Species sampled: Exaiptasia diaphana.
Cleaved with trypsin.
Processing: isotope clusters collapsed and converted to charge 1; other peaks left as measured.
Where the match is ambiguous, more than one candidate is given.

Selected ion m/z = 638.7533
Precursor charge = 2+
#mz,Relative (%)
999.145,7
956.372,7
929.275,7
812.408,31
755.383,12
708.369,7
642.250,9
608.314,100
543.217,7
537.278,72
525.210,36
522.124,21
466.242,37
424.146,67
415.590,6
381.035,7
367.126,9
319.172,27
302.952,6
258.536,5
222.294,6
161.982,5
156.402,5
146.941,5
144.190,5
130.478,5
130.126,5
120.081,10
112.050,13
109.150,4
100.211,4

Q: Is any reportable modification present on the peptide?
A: Yes, as follows: cyclisation to pyroglutamate on the N-terminus and phosphorylation on S3.

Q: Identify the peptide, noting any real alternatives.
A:
* [-17.0265]-QAS[+79.9663]DGFAAFGSR (0.99)

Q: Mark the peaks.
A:
m/z 120.081: F immonium
m/z 319.172: y3
m/z 367.126: b4-H3PO4
m/z 424.146: b5-H3PO4
m/z 466.242: y4
m/z 522.124: b5
m/z 537.278: y5
m/z 608.314: y6
m/z 642.250: b7-H3PO4
m/z 755.383: y7
m/z 812.408: y8